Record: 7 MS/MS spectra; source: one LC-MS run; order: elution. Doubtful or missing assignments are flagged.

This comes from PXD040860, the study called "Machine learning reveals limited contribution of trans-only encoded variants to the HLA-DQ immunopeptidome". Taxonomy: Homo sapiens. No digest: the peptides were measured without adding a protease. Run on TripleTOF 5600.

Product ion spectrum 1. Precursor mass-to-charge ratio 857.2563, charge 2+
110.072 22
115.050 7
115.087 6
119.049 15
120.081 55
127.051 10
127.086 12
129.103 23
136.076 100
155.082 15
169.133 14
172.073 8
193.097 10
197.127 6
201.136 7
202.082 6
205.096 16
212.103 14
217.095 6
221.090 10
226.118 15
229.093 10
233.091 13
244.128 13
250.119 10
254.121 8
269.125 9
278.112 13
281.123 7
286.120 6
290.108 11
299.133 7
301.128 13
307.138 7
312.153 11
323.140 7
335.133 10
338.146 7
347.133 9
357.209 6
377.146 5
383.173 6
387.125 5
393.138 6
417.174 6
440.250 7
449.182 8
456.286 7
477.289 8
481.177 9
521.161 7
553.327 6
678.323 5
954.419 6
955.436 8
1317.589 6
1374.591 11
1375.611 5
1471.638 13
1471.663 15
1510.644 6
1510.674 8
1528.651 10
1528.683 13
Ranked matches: unidentified

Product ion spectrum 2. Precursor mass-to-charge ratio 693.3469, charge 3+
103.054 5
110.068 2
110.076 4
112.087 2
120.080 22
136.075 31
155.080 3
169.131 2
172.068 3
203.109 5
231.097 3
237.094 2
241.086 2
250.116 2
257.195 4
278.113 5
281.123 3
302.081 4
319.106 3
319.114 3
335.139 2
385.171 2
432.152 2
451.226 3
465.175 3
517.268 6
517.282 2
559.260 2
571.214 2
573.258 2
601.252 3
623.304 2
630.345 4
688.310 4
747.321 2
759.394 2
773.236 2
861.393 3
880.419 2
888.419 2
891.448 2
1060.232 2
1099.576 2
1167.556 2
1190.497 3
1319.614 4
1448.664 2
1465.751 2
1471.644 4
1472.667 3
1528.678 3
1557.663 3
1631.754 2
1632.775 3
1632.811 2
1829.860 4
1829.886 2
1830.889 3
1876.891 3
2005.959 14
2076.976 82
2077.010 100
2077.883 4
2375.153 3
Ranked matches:
* TEEELRRFEEELAAREA, probability 90%
Chemical formula: C87H140N26O33; Calculated mass: 2077.0076 Da; Explained intensity: 13%; Residues the ladder does not order: T1-E2, E3-E10, A14-A17
Assigned peaks: 517.268: y5 | 630.345: y6 | 759.394: y7 | 231.097: b2 | 1319.614: b10 | 1448.664: b11 | 1632.775: b13 | 1829.886: y15-H2O | 1830.889: y15-NH3 | 112.087: immonium R-NH3 | 120.080: immonium F

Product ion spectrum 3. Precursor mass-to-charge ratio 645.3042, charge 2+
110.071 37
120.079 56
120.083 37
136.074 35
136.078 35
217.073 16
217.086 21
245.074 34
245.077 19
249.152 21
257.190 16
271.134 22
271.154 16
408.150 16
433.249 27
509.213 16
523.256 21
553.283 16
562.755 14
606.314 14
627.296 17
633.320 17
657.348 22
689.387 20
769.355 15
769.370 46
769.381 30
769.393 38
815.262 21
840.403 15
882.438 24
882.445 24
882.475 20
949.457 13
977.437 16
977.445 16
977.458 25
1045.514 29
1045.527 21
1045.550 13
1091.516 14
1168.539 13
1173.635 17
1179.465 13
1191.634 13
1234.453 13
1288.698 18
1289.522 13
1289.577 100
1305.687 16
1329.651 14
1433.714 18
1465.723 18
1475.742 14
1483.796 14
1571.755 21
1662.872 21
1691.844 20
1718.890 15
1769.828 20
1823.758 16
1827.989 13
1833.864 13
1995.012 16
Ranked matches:
* DEYIYRHFF, probability 98%
Chemical formula: C63H80N14O16; Calculated mass: 1288.5877 Da; Explained intensity: 24%; Residues the ladder does not order: D1-E2
Assigned peaks: 606.314: y4 | 769.381: y5 | 882.475: y6 | 1045.527: y7 | 523.256: y7++ | 245.077: b2 | 840.403: b6 | 977.445: b7 | 562.755: b8++ | 217.086: a2 | 949.457: a7 | 110.071: immonium H | 120.079: immonium F | 136.074: immonium Y

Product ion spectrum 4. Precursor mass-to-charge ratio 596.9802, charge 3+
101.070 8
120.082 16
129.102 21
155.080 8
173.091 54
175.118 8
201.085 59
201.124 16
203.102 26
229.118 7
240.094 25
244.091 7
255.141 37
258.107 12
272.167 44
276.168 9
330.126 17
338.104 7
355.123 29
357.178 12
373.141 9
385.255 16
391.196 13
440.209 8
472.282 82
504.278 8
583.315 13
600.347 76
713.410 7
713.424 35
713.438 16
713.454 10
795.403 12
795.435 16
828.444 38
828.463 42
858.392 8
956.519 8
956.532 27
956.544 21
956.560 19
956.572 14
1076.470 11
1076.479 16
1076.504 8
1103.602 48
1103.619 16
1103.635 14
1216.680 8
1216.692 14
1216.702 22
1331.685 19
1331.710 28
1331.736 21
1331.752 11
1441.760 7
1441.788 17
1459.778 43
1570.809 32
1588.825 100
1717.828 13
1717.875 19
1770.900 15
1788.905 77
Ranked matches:
* AEEQDLFKDIQSLPR, probability 99%
Chemical formula: C78H125N21O27; Calculated mass: 1787.9054 Da; Explained intensity: 66%; Residues the ladder does not order: none
Assigned peaks: 175.118: y1 | 272.167: y2 | 385.255: y3 | 472.282: y4 | 600.347: y5 | 713.424: y6 | 828.463: y7 | 956.560: y8 | 1103.619: y9 | 1216.702: y10 | 1331.736: y11 | 1459.778: y12 | 1588.825: y13 | 1717.875: y14 | 201.085: b2 | 330.126: b3 | 1076.479: b9 | 255.141: y2-NH3 | 583.315: y5-NH3 | 1441.788: y12-H2O | 1570.809: y13-H2O | 173.091: a2 | 1788.905: parent | 201.124: int(SL) | 229.118: int(DL) | 244.091: int(QD) | 258.107: int(EQ) | 276.168: int(FK) | 357.178: int(QDL) | 391.196: int(FKD) | 504.278: int(DLFK) | 101.070: immonium Q | 120.082: immonium F

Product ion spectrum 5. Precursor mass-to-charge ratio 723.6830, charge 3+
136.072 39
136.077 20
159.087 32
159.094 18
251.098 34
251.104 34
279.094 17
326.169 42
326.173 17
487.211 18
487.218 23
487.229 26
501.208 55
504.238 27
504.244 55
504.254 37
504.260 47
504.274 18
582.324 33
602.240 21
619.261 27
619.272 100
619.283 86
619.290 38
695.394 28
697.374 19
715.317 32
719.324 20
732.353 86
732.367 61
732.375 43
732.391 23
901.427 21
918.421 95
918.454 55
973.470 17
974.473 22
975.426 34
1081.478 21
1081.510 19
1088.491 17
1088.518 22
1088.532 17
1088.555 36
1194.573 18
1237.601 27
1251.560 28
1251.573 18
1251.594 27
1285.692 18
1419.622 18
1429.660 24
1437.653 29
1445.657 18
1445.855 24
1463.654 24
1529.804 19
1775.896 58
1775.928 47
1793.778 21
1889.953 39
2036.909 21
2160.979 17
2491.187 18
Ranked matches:
* DYDPLDKQLYWIDSRQN, probability 99%
Chemical formula: C97H141N25O32; Calculated mass: 2168.0174 Da; Explained intensity: 31%; Residues the ladder does not order: D1-Y2, P4-Q8, S14-N17
Assigned peaks: 504.254: y4 | 619.283: y5 | 732.367: y6 | 918.454: y7 | 1081.510: y8 | 1194.573: y9 | 1775.896: y14 | 279.094: b2 | 975.426: b8 | 1088.532: b9 | 1251.594: b10 | 1437.653: b11 | 719.324: b11++ | 487.229: y4-NH3 | 901.427: y7-NH3 | 251.104: a2 | 326.173: int(DPL) | 582.324: int(PLDKQ) | 136.077: immonium Y | 159.094: immonium W

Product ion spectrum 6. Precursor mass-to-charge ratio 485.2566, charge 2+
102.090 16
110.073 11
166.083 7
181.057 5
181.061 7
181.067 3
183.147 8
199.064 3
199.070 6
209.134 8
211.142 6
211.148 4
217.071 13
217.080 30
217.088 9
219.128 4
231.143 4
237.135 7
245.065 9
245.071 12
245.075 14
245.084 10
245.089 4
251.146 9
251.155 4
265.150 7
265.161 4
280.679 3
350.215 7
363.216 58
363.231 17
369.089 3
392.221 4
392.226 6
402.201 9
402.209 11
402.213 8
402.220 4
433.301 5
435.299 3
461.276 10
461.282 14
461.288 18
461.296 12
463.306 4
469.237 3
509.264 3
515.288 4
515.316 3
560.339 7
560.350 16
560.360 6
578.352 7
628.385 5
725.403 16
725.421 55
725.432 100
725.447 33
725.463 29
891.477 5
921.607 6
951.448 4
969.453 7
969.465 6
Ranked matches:
* DEPLIHVF, probability 98%
Chemical formula: C46H68N10O13; Calculated mass: 968.4967 Da; Explained intensity: 38%; Residues the ladder does not order: D1-E2
Assigned peaks: 166.083: y1 | 265.150: y2 | 402.213: y3 | 515.288: y4 | 628.385: y5 | 725.432: y6 | 363.216: y6++ | 245.075: b2 | 217.080: a2 | 350.215: int(IHV) | 461.282: int(PLIH) | 560.350: int(PLIHV) | 110.073: immonium H

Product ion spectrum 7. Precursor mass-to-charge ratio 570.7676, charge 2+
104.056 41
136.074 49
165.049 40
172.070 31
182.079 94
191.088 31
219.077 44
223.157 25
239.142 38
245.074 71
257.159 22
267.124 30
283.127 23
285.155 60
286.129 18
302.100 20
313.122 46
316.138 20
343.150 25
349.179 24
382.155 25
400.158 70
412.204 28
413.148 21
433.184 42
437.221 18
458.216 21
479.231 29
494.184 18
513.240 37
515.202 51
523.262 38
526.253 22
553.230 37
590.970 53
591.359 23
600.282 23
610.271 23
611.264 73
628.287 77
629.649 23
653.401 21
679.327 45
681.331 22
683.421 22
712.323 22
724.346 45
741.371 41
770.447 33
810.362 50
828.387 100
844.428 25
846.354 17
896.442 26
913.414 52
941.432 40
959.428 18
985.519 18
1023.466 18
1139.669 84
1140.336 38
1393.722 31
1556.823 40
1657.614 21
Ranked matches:
* DEVNGLISMY, probability 95%
Chemical formula: C49H77N11O18S; Calculated mass: 1139.5169 Da; Explained intensity: 40%; Residues the ladder does not order: D1-E2, V3-G5
Assigned peaks: 182.079: y1 | 313.122: y2 | 400.158: y3 | 513.240: y4 | 896.442: y8 | 245.074: b2 | 515.202: b5 | 628.287: b6 | 741.371: b7 | 828.387: b8 | 959.428: b9 | 610.271: b6-H2O | 611.264: b6-NH3 | 724.346: b7-NH3 | 941.432: b9-H2O | 285.155: int(NGL) | 136.074: immonium Y